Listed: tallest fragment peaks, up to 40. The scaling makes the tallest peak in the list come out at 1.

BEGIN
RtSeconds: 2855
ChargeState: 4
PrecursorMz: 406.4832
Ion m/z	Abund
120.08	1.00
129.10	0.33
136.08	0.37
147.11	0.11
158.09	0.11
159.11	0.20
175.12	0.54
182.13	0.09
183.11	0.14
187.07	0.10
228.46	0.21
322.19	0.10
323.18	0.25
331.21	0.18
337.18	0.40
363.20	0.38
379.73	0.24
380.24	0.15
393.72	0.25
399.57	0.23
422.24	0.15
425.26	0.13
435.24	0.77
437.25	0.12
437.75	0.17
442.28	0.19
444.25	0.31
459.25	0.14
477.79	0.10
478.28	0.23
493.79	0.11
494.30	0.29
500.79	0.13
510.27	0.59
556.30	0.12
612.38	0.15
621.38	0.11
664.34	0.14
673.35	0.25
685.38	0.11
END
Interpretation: HRLEHLTLIFSTR (prob. 0.99)
Mods: none | Chemical formula: C73H119N23O19 | Error: -1.0 ppm | Share of listed intensity explained: 49% | Bond coverage: 7 of 12 | From protein: Phosphatidylinositol N-acetylglucosaminyltransferase subunit Q (PIGQ, Q9BRB3) | Location: 252-264 | Stretches of unproven order: H1-H5, S11-T12
Ion assignments: 120.08 imm. F, 158.09 y1-NH3, 175.12 y1, 337.18 b5++, 363.20 y3, 393.72 b6++, 435.24 b7-H2O++, 444.25 b7++, 500.79 b8++, 510.27 y4, 673.35 b5

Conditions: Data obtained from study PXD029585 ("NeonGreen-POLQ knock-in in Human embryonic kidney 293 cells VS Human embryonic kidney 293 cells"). Taxonomy: Homo sapiens. Conditions of this sample: strain: HEK-293T; material: nuclear extract; extract: mNeonGreen-Trap immunoprecipitation. The peptides result from digestion with trypsin. Fragmentation was carried out by HCD, with Orbitrap Exploris 480 as the instrument.